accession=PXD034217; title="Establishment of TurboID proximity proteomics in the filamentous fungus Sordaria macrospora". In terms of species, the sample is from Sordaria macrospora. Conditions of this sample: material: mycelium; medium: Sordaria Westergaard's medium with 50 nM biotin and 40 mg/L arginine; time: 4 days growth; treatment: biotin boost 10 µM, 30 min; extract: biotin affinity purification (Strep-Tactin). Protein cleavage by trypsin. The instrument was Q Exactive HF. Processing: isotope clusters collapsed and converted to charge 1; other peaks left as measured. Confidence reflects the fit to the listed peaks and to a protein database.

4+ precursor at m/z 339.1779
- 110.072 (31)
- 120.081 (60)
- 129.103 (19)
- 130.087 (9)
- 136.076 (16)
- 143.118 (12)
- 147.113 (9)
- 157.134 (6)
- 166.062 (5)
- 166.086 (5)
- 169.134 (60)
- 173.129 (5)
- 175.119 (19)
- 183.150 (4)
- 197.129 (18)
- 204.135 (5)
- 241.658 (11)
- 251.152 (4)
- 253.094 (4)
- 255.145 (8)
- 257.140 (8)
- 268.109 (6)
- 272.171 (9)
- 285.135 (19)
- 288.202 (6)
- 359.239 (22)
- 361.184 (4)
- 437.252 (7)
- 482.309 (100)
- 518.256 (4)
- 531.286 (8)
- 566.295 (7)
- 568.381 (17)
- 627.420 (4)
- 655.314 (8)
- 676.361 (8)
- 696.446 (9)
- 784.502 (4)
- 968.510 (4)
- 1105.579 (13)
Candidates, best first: {"TFHLSLHEQNK": "confident"}
Modifications: none
Molecular formula: C60H92N18O18
Explained intensity: 27%
Backbone bonds with an ion: 5 of 10
Protein match: homocitrate synthase (SMACR_00737, A0A8S8ZY16)
Species: Sordaria macrospora
Measured neutral mass: 1352.682 Da
Labelled peaks: {"imm(H)": 110.07, "imm(F)": 120.08, "y(1)-H2O": 129.10, "y(1)-NH3": 130.09, "y(1)": 147.11, "y(4)": 518.26, "y(5)": 655.31, "y(8)": 968.51, "y(9)": 1105.58}